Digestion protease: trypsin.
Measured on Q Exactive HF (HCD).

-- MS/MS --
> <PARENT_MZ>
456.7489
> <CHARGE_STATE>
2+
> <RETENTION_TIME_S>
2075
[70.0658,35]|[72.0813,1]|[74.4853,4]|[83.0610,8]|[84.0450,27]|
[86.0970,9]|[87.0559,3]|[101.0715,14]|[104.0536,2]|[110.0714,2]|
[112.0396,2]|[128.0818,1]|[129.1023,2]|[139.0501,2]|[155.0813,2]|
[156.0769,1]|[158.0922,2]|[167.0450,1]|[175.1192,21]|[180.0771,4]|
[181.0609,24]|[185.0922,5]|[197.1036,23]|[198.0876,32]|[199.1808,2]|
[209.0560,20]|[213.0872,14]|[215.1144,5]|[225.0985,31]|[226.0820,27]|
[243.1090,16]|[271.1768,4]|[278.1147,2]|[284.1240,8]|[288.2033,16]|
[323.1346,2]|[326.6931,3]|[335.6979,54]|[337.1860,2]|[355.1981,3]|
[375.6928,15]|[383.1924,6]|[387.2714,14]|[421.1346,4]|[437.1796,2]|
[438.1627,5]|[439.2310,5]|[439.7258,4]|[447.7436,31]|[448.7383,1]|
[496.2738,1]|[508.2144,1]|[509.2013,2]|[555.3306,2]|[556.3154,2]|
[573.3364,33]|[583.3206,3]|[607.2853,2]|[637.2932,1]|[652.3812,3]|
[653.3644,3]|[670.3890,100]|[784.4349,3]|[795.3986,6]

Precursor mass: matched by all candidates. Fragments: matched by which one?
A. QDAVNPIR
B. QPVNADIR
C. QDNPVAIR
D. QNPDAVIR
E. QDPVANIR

Candidate D. Per candidate, the matched b and y ions number 3 for A, 4 for B, 3 for C, 8 for D and 3 for E.

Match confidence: high
Annotated peaks:
70.0658  imm(P)
72.0813  imm(V)
84.0450  imm(Q-NH3)
86.0970  imm(L/I)
87.0559  imm(N)
101.0715  a1
158.0922  y1-NH3
175.1192  y1
185.0922  PD-CO internal
213.0872  PD internal
215.1144  a2
225.0985  b2-H2O
226.0820  b2-NH3
243.1090  b2
271.1768  y2-NH3
284.1240  PDA internal
288.2033  y2
323.1346  b3-NH3
326.6931  y6-H2O(2+)
335.6979  y6(2+)
383.1924  PDAV internal
387.2714  y3
437.1796  b4-H2O
438.1627  b4-NH3
447.7436  p-H2O(2+)
496.2738  PDAVI internal
508.2144  b5-H2O
509.2013  b5-NH3
555.3306  y5-H2O
556.3154  y5-NH3
573.3364  y5
607.2853  b6-H2O
652.3812  y6-H2O
653.3644  y6-NH3
670.3890  y6
784.4349  y7